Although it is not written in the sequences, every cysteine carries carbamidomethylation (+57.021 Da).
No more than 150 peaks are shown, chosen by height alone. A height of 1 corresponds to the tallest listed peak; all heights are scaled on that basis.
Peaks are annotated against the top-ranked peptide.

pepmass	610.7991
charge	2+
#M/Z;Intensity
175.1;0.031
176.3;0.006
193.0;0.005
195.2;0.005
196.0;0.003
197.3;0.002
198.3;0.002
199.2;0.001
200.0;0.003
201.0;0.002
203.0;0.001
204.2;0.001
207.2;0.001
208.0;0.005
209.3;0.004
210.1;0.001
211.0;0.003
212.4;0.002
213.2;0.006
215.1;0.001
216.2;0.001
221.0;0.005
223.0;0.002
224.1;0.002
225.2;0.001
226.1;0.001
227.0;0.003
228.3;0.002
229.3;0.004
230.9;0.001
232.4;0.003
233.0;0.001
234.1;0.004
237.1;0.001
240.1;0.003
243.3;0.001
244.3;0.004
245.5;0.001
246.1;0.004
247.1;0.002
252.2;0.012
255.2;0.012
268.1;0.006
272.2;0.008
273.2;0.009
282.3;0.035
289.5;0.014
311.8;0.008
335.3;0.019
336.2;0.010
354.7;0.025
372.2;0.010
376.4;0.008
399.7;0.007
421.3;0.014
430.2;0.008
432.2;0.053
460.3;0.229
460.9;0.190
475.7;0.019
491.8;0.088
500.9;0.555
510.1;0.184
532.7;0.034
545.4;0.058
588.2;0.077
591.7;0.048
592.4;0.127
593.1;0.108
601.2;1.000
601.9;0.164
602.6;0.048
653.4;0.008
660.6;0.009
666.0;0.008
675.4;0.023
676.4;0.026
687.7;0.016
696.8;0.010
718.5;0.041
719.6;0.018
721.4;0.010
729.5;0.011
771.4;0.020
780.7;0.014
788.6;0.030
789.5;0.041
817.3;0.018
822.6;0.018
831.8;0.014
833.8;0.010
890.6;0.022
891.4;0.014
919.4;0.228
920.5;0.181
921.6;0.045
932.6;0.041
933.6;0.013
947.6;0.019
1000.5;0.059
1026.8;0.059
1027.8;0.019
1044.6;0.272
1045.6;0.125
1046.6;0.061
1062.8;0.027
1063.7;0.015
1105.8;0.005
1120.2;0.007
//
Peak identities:
mz,ion
175.1,y1
432.2,y3
545.4,y4
788.6,y7
1000.5,y9
500.9,y9++
676.4,b7
789.5,b8
932.6,b9
491.8,y9-H2O++
601.9,parent-H2O++
933.6,b9 isotope
Top hit: GYPDTAALE(me)NR
Est. probability: 90%
Mods: methylation on E9
Molecular formula: C52H81N15O19
Precursor error: +0.3 ppm
Intensity explained: 24%
Cleavages seen: 6 of 10
Species: Homo sapiens
Measured neutral mass: 1219.584 Da
Residues whose order the peaks leave open: G1-Y2, P3-D4, T5-A7

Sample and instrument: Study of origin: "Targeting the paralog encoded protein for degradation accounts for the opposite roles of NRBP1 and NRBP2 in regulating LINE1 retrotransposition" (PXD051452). organism=Homo sapiens. The sample: strain: MCF-7; material: cells; extract: immunoprecipitate, in-gel trypsin digest. The proteins had been digested by trypsin. Fragment m/z values are accurate only to about 0.5.